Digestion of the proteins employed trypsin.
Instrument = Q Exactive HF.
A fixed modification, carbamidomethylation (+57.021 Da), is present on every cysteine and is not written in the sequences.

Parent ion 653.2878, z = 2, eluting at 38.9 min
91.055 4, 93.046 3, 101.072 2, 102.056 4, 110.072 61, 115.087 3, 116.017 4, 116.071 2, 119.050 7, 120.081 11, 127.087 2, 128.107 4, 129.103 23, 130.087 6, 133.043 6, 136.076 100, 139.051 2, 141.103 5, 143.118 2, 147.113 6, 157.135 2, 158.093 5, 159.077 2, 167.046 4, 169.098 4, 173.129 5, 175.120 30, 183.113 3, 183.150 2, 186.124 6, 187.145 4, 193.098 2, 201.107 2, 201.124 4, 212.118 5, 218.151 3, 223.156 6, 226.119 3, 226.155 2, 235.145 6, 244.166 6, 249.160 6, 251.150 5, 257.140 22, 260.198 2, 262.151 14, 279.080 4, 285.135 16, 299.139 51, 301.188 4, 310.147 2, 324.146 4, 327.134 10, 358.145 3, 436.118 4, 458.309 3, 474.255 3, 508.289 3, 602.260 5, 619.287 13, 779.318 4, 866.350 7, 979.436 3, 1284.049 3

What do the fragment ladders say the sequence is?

The precursor ion (m/z 653.2878, charge 2+) has a neutral mass of 1304.561 Da.

y series, C-terminal residue first, counted from water plus a proton (19.018):
y1 175.120: +156.102 = R
y2 262.151: +87.031 = S
y? 619.287: +357.136 = residues not identified by this step
y? 779.318: +160.031 = C(+57.02)
y? 866.350: +87.032 = S
y? 979.436: +113.086 = L/I
Delta mass, final y ion to intact peptide (MH+): 326.13 = a mass that would fit Y + Y

So far the sequence reads <326.13>LSC<357.136>SR, with masses in place of the unread parts. Read L as L or I.

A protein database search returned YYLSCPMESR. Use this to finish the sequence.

326.13: YY, 326.127 by calculation
357.136: PME, 357.136 by calculation
Total: 1304.553 Da calculated, 1304.561 Da from the precursor.

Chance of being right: 99%
Peak assignments: [(102.056, "imm(E)"), (133.043, "imm(C(cam))"), (136.076, "imm(Y)"), (158.093, "y1-17"), (173.129, "internal LS-28"), (175.120, "y1"), (183.113, "internal LS-18"), (201.124, "internal LS"), (262.151, "y2"), (299.139, "a2"), (310.147, "y5^2"), (327.134, "b2"), (358.145, "internal PME"), (602.260, "y5-17"), (619.287, "y5"), (779.318, "y6"), (866.350, "y7"), (979.436, "y8")]